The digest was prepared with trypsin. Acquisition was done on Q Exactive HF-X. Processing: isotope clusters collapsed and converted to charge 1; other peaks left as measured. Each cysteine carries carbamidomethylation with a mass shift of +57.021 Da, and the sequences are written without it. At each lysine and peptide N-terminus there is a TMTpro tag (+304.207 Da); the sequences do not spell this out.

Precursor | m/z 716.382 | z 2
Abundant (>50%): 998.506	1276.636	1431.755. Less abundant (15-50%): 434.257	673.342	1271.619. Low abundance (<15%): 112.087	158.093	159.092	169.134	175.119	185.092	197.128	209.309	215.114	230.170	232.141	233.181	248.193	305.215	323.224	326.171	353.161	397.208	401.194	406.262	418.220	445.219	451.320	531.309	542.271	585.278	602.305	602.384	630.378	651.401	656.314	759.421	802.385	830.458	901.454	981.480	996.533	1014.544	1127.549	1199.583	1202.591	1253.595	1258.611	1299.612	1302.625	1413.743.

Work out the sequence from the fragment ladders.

The neutral mass is 1430.749 Da for the 2+ precursor at m/z 716.382.

Series: y; read from: C-terminus; start: water plus a proton (19.018):
y1 175.119: +156.101 = R
y2 232.141: +57.022 = G
y3 418.220: +186.079 = W
y5 602.305: +184.085 = possibly P + S
y6 673.342: +71.037 = A
y7 802.385: +129.043 = E
y8 901.454: +99.069 = V
y9 998.506: +97.052 = P
Delta mass, final y ion to intact peptide (MH+): 433.25 = E with the terminal +304.21

b ions, from the N-terminus, starting at a proton (1.007):
b1 434.257: +433.250 = E with the terminal +304.21
b2 531.309: +97.052 = P
b3 630.378: +99.069 = V
b4 759.421: +129.043 = E
b5 830.458: +71.037 = A
b7 1014.544: +184.086 = possibly P + S
Whole peptide (MH+, less water) minus the last b ion: 399.20 = a stretch of undetermined residues

Partial sequence: EPVEA<184.086>WGR.

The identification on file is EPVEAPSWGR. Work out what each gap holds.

PS weighs 184.085, for the gap of 184.086.
The peptide's calculated mass is 1430.748 Da.

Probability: 0.99
Peak labels: 112.09 (R-NH3 immonium), 158.09 (y1-NH3), 159.09 (W immonium), 175.12 (y1), 215.11 (y2-NH3), 232.14 (y2), 305.22 (whole tag), 326.17 (internal PVE), 397.21 (internal PVEA), 401.19 (y3-NH3), 406.26 (a1), 418.22 (y3), 434.26 (b1), 531.31 (b2), 585.28 (y5-NH3), 602.31 (y5), 602.38 (a3), 630.38 (b3), 656.31 (y6-NH3), 673.34 (y6), 759.42 (b4), 802.39 (y7), 830.46 (b5), 901.45 (y8), 981.48 (y9-NH3), 996.53 (b7-H2O), 998.51 (y9), 1014.54 (b7), 1431.76 (prec)